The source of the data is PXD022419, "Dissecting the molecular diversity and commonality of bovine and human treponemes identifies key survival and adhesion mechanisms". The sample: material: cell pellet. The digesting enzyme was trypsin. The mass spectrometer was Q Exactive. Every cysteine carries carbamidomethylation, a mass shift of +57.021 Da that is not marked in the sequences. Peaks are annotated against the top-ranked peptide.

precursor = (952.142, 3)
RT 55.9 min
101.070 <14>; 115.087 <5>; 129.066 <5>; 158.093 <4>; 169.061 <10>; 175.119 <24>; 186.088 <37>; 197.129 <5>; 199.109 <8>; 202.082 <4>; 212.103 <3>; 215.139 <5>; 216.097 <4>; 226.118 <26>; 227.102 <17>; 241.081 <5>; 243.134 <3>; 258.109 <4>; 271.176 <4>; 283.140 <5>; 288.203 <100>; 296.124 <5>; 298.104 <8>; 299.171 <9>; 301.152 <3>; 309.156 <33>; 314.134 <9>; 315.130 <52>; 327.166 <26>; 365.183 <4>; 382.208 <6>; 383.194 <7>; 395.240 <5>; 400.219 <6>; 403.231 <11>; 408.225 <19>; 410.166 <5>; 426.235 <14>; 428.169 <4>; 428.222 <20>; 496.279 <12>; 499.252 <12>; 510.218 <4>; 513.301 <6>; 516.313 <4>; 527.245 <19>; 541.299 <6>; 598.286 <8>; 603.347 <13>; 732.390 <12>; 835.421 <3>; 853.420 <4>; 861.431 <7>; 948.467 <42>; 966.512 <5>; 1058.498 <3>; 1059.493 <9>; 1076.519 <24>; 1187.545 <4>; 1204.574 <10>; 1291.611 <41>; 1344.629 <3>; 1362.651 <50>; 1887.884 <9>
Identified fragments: 175.12: y1; 288.20: y2; 403.23: y3; 516.31: y4; 603.35: y5; 732.39: y6; 861.43: y7; 948.47: y8; 1076.52: y9; 1204.57: y10; 1291.61: y11; 1362.65: y12; 186.09: b2; 315.13: b3; 541.30: b5; 271.18: y2-17; 1059.49: y9-17; 1187.55: y10-17; 1344.63: y12-18; 169.06: b2-17; 298.10: b3-17; 158.09: a2; 513.30: a5; 197.13: internal VP; 199.11: internal PE-28; 202.08: internal SN; 215.14: internal EI-28; 216.10: internal SQ; 226.12: internal PQ; 227.10: internal PE; 243.13: internal EI; 258.11: internal QE; 283.14: internal SNV-18; 296.12: internal PES-18; 301.15: internal SNV; 309.16: internal PQT-18; 314.13: internal PES; 327.17: internal PQT; 426.24: internal PQTV; 527.25: internal PESNV; 598.29: internal PESNVA; 101.07: Q immonium
Candidates, best first:
- GQEILPQTVPESNVASQQSEESLDIR - secure, 99%
PTMs: none | Explained intensity: 82% | Cleavages seen: 15 of 25 | Observed mass: 2853.404 Da